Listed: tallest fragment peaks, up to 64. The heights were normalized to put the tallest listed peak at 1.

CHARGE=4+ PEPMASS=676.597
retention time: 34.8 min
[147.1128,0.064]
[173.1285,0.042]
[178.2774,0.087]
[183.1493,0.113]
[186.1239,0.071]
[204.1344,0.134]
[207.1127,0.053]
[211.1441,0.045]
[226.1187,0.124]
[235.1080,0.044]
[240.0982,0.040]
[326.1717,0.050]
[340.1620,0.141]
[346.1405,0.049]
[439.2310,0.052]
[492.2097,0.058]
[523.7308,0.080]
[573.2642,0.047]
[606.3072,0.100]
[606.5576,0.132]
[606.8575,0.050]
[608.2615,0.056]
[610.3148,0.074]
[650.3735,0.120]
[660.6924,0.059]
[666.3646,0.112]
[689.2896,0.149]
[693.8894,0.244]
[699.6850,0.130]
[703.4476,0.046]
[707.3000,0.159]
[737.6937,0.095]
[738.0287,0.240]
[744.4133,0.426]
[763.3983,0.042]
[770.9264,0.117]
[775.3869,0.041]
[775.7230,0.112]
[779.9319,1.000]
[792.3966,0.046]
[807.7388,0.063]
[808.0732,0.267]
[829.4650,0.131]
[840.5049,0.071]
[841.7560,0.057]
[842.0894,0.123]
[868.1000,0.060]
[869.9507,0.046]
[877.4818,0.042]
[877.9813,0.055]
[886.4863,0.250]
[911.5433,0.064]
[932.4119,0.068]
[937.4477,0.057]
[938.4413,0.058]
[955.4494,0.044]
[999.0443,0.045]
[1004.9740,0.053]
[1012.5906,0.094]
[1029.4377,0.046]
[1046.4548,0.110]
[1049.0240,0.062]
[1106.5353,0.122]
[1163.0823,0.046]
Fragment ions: y1 +K 147.1128; y6 703.4476; y7 +H 840.5049; y8 +A 911.5433; y9 +T 1012.5906; y11++ +SL 606.8575; y12++ +S 650.3735; y13++ +S 693.8894; y14++ +T 744.4133; y15++ +A 779.9319; y16++ +V 829.4650; y17++ +N 886.4863; y19++ +PQ 999.0443; y19+++ 666.3646; b2 +FS 235.1080; b4 +EQ 492.2097; b7 +GGT 707.3000; b9 +PQ 932.4119; b10 +N 1046.4548; y15-H2O++ 770.9264; y17-H2O++ 877.4818; y17-NH3++ 877.9813; b3-H2O 346.1405; b7-H2O 689.2896; b10-NH3 1029.4377; a2 207.1127; int. PQ 226.1187; int. PQN 340.1620; int. PQNV 439.2310
Match: FSEQGGTPQNVATSSSLTAHLRSLSK
How sure: high, 99%
Close rivals: none
Bonds covered: 15 of 25
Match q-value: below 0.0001
Protein: Anaphase-promoting complex subunit 1 (ANAPC1, Q9H1A4)
Protein positions: 285-310

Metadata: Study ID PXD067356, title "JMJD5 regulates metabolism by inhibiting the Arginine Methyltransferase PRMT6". Species in the dataset: Homo sapiens and Mus musculus. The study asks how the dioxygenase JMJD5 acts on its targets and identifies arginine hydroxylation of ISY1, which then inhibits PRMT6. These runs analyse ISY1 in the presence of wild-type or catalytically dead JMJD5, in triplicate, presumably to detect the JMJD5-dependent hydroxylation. Enzymatic digestion was performed using trypsin. Fragmentation was carried out by HCD, with Orbitrap Fusion Lumos as the instrument.